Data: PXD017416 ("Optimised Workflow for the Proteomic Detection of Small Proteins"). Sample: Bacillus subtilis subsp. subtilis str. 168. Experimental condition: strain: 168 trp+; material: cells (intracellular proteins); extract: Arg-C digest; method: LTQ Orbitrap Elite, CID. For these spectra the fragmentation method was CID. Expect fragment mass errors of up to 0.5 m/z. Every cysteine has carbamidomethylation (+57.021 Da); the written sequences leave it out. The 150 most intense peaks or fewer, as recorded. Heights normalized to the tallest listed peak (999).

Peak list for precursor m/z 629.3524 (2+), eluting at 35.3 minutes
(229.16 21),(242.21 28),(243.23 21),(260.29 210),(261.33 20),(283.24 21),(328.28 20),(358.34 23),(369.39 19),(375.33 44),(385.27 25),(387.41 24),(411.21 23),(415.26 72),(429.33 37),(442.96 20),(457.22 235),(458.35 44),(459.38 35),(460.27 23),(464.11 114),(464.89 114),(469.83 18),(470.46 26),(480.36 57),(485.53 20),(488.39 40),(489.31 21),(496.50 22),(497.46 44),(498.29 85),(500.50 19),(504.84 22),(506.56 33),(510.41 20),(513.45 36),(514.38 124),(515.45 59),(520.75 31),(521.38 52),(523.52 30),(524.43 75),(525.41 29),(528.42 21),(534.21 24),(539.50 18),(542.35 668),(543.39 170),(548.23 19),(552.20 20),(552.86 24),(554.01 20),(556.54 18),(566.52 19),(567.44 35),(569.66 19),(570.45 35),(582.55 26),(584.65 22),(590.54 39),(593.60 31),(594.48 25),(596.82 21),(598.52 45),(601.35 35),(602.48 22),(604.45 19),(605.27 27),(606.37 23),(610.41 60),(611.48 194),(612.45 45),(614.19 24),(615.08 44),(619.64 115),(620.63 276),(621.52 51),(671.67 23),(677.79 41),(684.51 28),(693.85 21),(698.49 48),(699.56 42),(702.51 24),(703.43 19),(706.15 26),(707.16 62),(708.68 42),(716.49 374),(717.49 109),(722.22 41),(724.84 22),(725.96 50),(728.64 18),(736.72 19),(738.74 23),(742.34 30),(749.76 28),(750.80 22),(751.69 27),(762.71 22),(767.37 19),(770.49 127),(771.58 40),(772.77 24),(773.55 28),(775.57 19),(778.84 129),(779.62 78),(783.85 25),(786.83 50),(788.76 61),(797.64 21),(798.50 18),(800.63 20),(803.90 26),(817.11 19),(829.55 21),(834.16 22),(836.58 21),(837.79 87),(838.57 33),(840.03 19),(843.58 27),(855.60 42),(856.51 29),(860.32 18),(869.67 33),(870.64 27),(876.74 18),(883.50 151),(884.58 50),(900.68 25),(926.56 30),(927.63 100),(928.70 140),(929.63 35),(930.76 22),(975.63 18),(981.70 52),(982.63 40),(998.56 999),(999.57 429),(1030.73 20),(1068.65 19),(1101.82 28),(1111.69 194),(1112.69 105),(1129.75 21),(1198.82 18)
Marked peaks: 260.29 y2, 375.33 y3, 488.39 y4, 716.49 y6, 829.55 y7, 900.68 y8, 429.33 b4, 542.35 b5, 770.49 b7, 883.50 b8, 998.56 b9, 1111.69 b10, 698.49 y6-H2O, 411.21 b4-H2O, 524.43 b5-H2O, 514.38 a5, 611.48 a6, 620.63 p-H2O^2+, 543.39 b5 isotope, 717.49 y6 isotope, 771.58 b7 isotope, 884.58 b8 isotope, 999.57 b9 isotope, 1112.69 b10 isotope
ID: RNSAIPMLDLK (0.99)
PTMs: none
Share of listed intensity explained: 50%
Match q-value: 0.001
Source protein: 2,3,4,5-tetrahydropyridine-2,6-dicarboxylate N-acetyltransferase (dapH, O34981)
Position in protein: 78-88
Protein's organism: Bacillus subtilis
Measured neutral mass: 1256.690 Da